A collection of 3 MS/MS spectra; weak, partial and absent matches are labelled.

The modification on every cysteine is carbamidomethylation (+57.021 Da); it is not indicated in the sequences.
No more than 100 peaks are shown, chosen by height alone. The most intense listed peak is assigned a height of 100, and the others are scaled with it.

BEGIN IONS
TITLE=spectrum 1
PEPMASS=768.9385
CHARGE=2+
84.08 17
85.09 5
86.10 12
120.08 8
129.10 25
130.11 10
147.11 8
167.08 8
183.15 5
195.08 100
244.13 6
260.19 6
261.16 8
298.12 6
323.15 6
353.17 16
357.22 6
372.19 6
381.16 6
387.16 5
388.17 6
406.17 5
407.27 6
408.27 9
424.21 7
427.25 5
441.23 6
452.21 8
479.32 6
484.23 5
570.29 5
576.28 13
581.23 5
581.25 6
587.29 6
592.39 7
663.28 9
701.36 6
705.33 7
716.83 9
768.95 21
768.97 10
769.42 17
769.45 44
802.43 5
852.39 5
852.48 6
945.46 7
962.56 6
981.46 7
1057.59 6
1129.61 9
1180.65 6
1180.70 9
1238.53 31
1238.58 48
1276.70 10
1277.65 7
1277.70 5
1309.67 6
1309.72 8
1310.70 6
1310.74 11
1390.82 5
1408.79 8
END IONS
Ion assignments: 147.11 y1 +K | 260.19 y2 +I | 1309.72 y11 | 1408.79 y12 +V | 1277.65 b11 | 129.10 y1-H2O | 962.56 y8-H2O | 768.95 parent++ | 84.08 immonium K-NH3 | 86.10 immonium L/I
Rank 1: KVNSQEIHMLPIK
Posterior probability: 70%
Other contenders: KVEQGPPGGIGTAAVR, probability 5%
Different peptides fit this precursor.

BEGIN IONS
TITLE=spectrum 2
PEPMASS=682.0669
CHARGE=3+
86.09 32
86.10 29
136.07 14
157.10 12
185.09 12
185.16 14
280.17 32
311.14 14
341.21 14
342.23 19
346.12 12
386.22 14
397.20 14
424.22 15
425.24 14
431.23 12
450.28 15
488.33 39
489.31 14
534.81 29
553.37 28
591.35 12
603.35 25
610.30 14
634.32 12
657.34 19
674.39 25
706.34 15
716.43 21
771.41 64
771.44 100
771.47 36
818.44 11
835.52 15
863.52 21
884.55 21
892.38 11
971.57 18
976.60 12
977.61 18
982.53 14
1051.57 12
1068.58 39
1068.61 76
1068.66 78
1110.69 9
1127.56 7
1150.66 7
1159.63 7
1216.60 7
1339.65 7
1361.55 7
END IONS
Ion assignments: 603.35 y5 | 674.39 y6 +A | 771.44 y7 +P | 386.22 y7++ | 971.57 y9 +SL | 1068.61 y10 +P | 534.81 y10++ | 591.35 y11++ +L | 553.37 b5 | 716.43 b6 +Y | 863.52 b7 +F | 976.60 b8 +L | 1051.57 y10-NH3 | 185.16 a2 | 424.22 YFL internal | 86.10 immonium L/I | 136.07 immonium Y
Rank 1: LVQLVYFLPSLPADLLSR
Posterior probability: 90%
Error: +1.0 ppm | Stretches of unproven order: L1-V5, S10-L11, D14-R18

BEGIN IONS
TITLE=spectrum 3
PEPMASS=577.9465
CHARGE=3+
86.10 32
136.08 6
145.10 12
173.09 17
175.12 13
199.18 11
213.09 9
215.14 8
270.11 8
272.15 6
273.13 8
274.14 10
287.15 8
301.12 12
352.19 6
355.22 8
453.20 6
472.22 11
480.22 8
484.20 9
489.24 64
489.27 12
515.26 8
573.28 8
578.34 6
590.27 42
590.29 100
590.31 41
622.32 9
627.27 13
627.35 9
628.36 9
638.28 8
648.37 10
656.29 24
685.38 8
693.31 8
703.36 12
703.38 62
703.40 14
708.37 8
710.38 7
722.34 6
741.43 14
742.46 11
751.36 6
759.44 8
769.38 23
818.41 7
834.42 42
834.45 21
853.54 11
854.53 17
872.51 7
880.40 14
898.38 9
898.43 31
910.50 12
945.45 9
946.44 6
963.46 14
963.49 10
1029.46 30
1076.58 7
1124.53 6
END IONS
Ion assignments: 175.12 y1 +R | 489.24 y4 +GQE | 590.29 y5 +T | 703.38 y6 +L | 352.19 y6++ | 834.42 y7 +M | 963.46 y8 +E | 173.09 b2 +TA | 656.29 b7 | 769.38 b8 +L | 898.43 b9 +E | 1029.46 b10 +M | 472.22 y4-NH3 | 573.28 y5-NH3 | 685.38 y6-H2O | 945.45 y8-H2O | 946.44 y8-NH3 | 722.34 y13-NH3++ | 638.28 b7-H2O | 751.36 b8-H2O | 880.40 b9-H2O | 1124.53 b11-H2O | 145.10 a2 | 213.09 PD internal | 215.14 LT internal | 86.10 immonium L/I
Rank 1: TAVDGPDLEMLTGQER
Posterior probability: 99%
Error: +1.8 ppm | Stretches of unproven order: T1-A2, V3-D7, G13-E15

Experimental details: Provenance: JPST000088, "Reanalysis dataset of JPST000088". Biological source: Homo sapiens. Raw data were re-searched with three search engines and a combined score under target-decoy FDR control. Runs are repeated analyses of the same fibroblast line, with no experimental groups. Human dermal fibroblast proteome digested, analysed without prefractionation on a two-meter-long monolithic silica C18 capillary column coupled to a TripleTOF 5600; searched with ProteinPilot, X!Tandem and Comet at 1% FDR. The peptides come from proteins digested with trypsin. The instrument was TripleTOF 5600.